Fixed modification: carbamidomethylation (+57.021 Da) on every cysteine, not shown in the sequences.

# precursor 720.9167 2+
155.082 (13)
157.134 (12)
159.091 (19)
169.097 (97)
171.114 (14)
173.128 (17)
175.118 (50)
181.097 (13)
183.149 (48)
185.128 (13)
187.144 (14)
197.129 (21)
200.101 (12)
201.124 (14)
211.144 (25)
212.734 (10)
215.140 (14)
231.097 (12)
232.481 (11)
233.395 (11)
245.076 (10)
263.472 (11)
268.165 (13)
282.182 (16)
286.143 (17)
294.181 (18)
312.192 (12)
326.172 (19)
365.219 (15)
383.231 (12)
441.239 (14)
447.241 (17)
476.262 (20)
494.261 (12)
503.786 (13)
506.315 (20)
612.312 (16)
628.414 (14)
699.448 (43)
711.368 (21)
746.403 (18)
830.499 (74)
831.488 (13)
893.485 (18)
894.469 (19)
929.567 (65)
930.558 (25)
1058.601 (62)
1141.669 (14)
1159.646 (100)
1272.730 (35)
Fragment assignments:
175.12 y(1)
628.41 y(5)
699.45 y(6)
830.50 y(7)
929.57 y(8)
1058.60 y(9)
1159.65 y(10)
1272.73 y(11)
169.10 b(2)
282.18 b(3)
383.23 b(4)
365.22 b(4)-H2O
494.26 b(5)-H2O
894.47 b(9)-H2O
171.11 AV internal
183.15 PL-CO internal
187.14 LT-CO internal
197.13 LT-H2O internal
211.14 PL internal
215.14 LT internal
231.10 TE internal
294.18 PLT-H2O internal
312.19 PLT internal
Potential peptides:
* APLTEVMAVLLQR (prob. 0.99)
Chemical formula: C64H113N17O18S | Calculated mass: 1439.8170 Da | Mass error: +1.3 ppm | Intensity explained: 65% | Cleavages seen: 8 of 12 | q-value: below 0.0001 | From protein: Aldo/keto reductase, oxydireductase (Rmet_4782, Q1LDY2) | Protein positions: 69-81 | Protein's organism: Cupriavidus metallidurans | Neutral mass: 1439.819 Da | Stretches of unproven order: A1-P2, V9-Q12

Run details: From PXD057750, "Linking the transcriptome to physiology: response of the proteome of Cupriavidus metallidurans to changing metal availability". The sample derives from Cupriavidus metallidurans CH34. Conditions of this sample: medium: Tris-buffered mineral salt medium with sodium gluconate. The digesting enzyme was trypsin. Which instrument and fragmentation? Orbitrap Exploris 480 and HCD.